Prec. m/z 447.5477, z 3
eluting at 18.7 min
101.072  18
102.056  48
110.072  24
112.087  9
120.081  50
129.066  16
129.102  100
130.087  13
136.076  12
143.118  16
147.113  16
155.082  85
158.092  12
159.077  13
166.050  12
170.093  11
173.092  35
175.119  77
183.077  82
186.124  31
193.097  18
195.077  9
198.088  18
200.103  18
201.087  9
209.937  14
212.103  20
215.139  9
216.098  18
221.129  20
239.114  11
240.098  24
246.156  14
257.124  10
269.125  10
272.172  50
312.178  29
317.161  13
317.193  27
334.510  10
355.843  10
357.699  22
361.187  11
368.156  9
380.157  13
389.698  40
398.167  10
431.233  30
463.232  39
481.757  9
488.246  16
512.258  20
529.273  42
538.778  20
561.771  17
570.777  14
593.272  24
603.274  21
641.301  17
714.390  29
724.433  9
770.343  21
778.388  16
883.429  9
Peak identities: 175.119 y1 +R, 246.156 y2 +A, 317.193 y3 +A, 593.272 y5 +M(ox)E, 361.187 y6^2+ +K, 778.388 y7 +G, 389.698 y7^2+, 463.232 y8^2+ +F, 570.777 y11^2+ +GGT, 201.087 b2 +EA, 158.092 y1-17, 529.273 y5-64, 714.390 y7-64, 357.699 y7-64^2+, 431.233 y8-64^2+, 538.778 y11-64^2+, 561.771 y11-18^2+, 183.077 b2-18, 240.098 b3-18, 398.167 b5-18, 102.056 a1, 173.092 a2, 198.088 internal-GGT-18, 216.098 internal-GGT, 112.087 imm R-17, 120.081 imm F
Interpretation: EAGGTFGKM(ox)EAAR - very strong, 99%
PTMs: oxidation on M9
Molecular formula: C55H89N17O20S
Calculated mass: 1339.6190 Da
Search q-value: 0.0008
Probably co-isolated: AQQQIEEAEHR/3 at m/z 446.88, with 200.103 b2, 312.178 y2, 512.258 y4, 641.301 y5, 770.343 y6, 883.429 y7

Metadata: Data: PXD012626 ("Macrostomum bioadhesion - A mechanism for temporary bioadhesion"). The analysed material came from Macrostomum lignano. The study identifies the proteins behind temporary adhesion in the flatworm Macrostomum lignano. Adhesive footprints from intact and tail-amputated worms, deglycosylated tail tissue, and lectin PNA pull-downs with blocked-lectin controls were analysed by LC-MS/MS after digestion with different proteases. Sample details: strain: DV1. The sample was digested using trypsin. Data were collected with HCD fragmentation on Q Exactive.